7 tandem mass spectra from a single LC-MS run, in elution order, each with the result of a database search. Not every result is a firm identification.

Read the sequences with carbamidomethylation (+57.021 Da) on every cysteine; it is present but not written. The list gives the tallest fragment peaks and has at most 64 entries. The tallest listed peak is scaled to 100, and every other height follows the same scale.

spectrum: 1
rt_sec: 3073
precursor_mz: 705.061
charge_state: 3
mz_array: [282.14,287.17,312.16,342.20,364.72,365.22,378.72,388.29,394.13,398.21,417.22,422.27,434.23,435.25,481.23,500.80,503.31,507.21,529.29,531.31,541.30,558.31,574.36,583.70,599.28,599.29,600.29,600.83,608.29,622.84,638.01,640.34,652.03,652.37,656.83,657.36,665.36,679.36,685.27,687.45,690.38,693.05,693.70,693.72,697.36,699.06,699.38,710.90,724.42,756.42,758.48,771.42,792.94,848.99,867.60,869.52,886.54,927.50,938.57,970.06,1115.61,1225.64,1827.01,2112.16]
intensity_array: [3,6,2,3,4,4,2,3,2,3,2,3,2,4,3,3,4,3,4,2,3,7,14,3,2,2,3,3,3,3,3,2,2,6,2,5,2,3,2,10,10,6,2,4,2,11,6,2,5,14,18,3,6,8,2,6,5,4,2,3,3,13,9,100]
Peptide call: TGKEIQVIENNQALADKLK at M+1
Estimated confidence: toss-up
Close rivals: TGKEIQVIEN(deam)NQALADKLK [long shot]; TGKEIQVIENN(deam)QALADKLK [long shot]
Peak annotations, assuming the first:
* 388.29 = y3 +KLK
* 503.31 = y4 +D
* 574.36 = y5 +A
* 687.45 = y6 +L
* 758.48 = y7 +A
* 886.54 = y8 +Q
* 500.80 = y9 2+ +N
* 848.99 = y15 2+
* 652.03 = y17 3+ +KE
* 287.17 = b3 +TGK
* 529.29 = b5 +EI
* 657.36 = b6 +Q
* 756.42 = b7 +V
* 378.72 = b7 2+
* 869.52 = b8 +I
* 435.25 = b8 2+
* 1225.64 = y11-H2O
* 398.21 = b4-H2O
* 640.34 = b6-NH3
* 699.06 = prec-NH3 3+
* 2112.16 = prec
* 342.20 = internal-VIE
* 652.37 = y17 3+ iso1

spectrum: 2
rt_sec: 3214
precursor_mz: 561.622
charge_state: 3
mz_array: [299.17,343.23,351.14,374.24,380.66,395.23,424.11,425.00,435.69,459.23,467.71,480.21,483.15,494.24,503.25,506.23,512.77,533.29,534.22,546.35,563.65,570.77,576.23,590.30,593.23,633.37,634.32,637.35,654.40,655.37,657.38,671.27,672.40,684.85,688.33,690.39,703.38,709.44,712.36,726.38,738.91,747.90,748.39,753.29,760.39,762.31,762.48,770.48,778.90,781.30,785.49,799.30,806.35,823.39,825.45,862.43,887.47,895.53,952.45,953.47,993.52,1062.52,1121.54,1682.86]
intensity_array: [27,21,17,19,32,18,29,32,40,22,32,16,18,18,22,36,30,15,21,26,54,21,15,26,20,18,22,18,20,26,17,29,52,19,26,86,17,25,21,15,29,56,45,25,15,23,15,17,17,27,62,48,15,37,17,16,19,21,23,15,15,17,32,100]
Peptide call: GMDN(deam)DKHVLQGLINK
Estimated confidence: toss-up
Close rivals: none close
Peak annotations:
* 374.24 = y3 +INK
* 672.40 = y6 +QGL
* 785.49 = y7 +L
* 690.39 = y12 2+
* 747.90 = y13 2+ +D
* 799.30 = b7
* 506.23 = b9 2+ +VL
* 655.37 = y6-NH3
* 781.30 = b7-H2O
* 299.17 = internal-LQG

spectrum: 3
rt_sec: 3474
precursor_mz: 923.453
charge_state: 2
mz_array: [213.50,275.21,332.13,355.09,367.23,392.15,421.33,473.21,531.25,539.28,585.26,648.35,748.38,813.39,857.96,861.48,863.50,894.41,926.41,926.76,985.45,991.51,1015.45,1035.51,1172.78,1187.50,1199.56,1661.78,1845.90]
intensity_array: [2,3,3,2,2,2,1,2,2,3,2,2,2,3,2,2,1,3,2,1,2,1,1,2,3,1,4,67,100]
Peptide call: AIPCATQNELTGEDAKK
Estimated confidence: toss-up
Close rivals: none close
Peak annotations:
* 275.21 = y2 +KK
* 748.38 = y7
* 861.48 = y8 +L
* 1661.78 = y15
* 985.45 = b9
* 1199.56 = b11 +LT
* 1845.90 = prec
* 473.21 = internal-TQNE

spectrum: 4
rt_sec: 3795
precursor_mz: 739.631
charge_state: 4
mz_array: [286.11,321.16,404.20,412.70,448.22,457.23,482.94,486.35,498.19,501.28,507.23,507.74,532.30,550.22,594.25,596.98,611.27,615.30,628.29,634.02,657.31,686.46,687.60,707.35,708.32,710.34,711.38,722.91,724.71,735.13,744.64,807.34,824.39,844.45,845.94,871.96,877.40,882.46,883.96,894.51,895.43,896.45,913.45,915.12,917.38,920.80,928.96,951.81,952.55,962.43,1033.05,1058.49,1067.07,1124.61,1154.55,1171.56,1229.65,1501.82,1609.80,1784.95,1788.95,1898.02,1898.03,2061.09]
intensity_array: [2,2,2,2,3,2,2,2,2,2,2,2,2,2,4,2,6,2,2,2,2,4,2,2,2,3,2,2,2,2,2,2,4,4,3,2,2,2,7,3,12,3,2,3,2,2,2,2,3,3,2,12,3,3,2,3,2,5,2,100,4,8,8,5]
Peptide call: LT(-h2o)NGNEVNAYIPGEGHNLQEHSIVLVR
Estimated confidence: long shot
Close rivals: LTNGNE(-h2o)VNAYIPGEGHNLQEHSIVLVR [long shot]
Same sequence; the site is what is uncertain.
Peak annotations, assuming the first:
* 486.35 = y4
* 686.46 = y6 +SI
* 952.55 = y8 +EH
* 722.91 = y12 2+
* 1501.82 = y13 +G
* 501.28 = y13 3+
* 844.45 = y15 2+ +GE
* 1784.95 = y16 +P
* 1898.03 = y17 +I
* 2061.09 = y18 +Y
* 711.38 = y19 3+ +A
* 882.46 = y24 3+
* 710.34 = b7
* 824.39 = b8 +N
* 895.43 = b9 +A
* 1058.49 = b10 +Y
* 1171.56 = b11 +I
* 532.30 = y9-NH3 2+
* 883.96 = y16-H2O 2+
* 594.25 = b6-NH3
* 877.40 = b9-H2O
* 1154.55 = b11-NH3
* 735.13 = prec-H2O 4+
* 448.22 = internal-VNAY

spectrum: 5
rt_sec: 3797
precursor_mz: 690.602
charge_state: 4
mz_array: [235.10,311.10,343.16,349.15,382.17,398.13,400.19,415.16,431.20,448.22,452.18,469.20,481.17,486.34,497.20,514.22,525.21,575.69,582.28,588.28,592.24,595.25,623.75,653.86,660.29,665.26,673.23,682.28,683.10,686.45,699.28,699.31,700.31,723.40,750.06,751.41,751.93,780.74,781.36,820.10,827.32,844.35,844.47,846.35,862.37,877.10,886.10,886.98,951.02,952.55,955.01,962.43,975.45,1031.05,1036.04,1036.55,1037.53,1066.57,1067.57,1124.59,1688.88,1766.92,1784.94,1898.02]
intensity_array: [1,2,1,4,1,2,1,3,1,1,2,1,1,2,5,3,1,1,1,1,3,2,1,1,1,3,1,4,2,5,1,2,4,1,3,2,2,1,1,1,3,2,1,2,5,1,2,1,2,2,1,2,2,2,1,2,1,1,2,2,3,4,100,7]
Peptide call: NGNEVNAYIPGEGHNLQEHSIVLVR
Estimated confidence: very likely
Close rivals: none close
Peak annotations:
* 486.34 = y4
* 686.45 = y6 +SI
* 952.55 = y8 +EH
* 751.41 = y13 2+
* 1784.94 = y16 +PGE
* 1898.02 = y17 +I
* 1031.05 = y18 2+ +Y
* 1066.57 = y19 2+ +A
* 415.16 = b4
* 514.22 = b5 +V
* 699.31 = b7 +NA
* 862.37 = b8 +Y
* 975.45 = b9 +I
* 1766.92 = y16-H2O
* 398.13 = b4-NH3
* 497.20 = b5-NH3
* 682.28 = b7-NH3
* 844.35 = b8-H2O
* 349.15 = internal-NAY
* 448.22 = internal-VNAY

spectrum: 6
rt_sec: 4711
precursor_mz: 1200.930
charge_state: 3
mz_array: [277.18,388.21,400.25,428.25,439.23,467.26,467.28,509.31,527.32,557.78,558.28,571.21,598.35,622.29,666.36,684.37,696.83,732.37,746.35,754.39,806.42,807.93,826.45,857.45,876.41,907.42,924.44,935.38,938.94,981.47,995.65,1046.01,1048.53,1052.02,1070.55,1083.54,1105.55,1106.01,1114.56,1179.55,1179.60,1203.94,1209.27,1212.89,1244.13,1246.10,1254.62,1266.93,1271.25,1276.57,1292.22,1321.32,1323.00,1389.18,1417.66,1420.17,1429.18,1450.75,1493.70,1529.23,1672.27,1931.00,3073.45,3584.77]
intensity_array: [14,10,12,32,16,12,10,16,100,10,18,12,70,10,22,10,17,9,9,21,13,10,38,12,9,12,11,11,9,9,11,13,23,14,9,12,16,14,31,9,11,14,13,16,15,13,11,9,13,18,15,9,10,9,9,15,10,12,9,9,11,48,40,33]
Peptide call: NSLLVAPMPTASTSQILGNNEAFEPYTSNIYTR at M+1
Estimated confidence: toss-up
Close rivals: NSLLVAPMPTASTSQILGNN(deam)EAFEPYTSNIYTR [long shot]; NSLLVAPMPTASTSQILGN(deam)NEAFEPYTSNIYTR [long shot]
Peak annotations, assuming the first:
* 439.23 = y3 +YTR
* 666.36 = y5 +NI
* 1114.56 = y9
* 557.78 = y9 2+
* 3073.45 = y28
* 428.25 = b4
* 527.32 = b5 +V
* 598.35 = b6 +A
* 826.45 = b8 +PM
* 509.31 = b5-H2O
* 400.25 = a4
* 558.28 = y9 2+ iso1

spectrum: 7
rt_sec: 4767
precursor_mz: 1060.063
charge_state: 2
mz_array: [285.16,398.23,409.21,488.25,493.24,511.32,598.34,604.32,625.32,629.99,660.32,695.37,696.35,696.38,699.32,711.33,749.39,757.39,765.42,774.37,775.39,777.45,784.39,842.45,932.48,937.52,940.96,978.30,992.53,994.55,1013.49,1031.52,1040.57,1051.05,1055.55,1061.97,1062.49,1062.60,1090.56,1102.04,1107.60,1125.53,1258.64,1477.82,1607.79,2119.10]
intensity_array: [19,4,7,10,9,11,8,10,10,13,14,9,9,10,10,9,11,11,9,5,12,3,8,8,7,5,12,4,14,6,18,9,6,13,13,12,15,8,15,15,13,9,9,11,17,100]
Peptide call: GNLLISNEGGGLDIYNLIDK at M+1
Estimated confidence: toss-up
Close rivals: none close
Peak annotations:
* 765.42 = y6
* 1607.79 = y15
* 285.16 = b3 +GNL
* 511.32 = b5 +LI
* 598.34 = b6 +S
* 695.37 = b7-NH3
* 1107.60 = b12-H2O
* 1051.05 = prec-NH3 2+

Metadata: The sample was sourced from Flavobacterium johnsoniae. Recorded for this sample: medium: CYE medium. Digestion was done with trypsin. These spectra were measured on timsTOF Pro.